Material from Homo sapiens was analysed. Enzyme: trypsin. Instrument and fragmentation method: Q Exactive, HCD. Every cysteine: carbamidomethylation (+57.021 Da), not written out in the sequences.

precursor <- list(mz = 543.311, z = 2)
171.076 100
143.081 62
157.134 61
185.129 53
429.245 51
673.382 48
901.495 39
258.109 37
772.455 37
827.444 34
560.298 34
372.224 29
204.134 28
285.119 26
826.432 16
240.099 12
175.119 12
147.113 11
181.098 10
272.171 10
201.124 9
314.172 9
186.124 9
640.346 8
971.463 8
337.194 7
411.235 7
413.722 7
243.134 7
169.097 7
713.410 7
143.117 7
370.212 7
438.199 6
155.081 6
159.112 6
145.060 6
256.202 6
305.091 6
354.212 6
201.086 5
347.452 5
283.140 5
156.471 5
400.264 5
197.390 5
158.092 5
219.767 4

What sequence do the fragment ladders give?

Precursor m/z = 543.311, charge = 2+, neutral mass = 1084.607 Da.

In the y series, reading runs from the C-terminus and begins at water plus a proton (19.018):
y1 175.119: +156.101 = R
y2 272.171: +97.052 = P
y3 400.264: +128.093 = K
y4 560.298: +160.034 = C(+57.02)
y5 673.382: +113.084 = L/I
y6 772.455: +99.073 = V
y7 901.495: +129.040 = E
Going from the last y ion to the whole peptide (MH+): 184.12 = a gap that may be A + L/I (this step gives no order)

b series from the N-terminal end, starting value H+ (1.007):
b2 185.129: +184.122 = a gap that may be A + L/I (this step gives no order)
b3 314.172: +129.043 = E

Combined: <gap 184.122>EVLCKPR. These steps give only the mass of each gap. L stands for leucine or isoleucine, which have the same mass.

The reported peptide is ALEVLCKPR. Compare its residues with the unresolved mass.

184.122: AL, 184.121 by calculation
The whole peptide comes to 1084.606 Da, against 1084.607 measured.

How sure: firm, 99%
Fragment ions:
- 175.119: y1+
- 272.171: y2+
- 400.264: y3+
- 560.298: y4+
- 673.382: y5+
- 337.194: y5++
- 772.455: y6+
- 901.495: y7+
- 185.129: b2+
- 314.172: b3+
- 158.092: y1-NH3+
- 157.134: a2+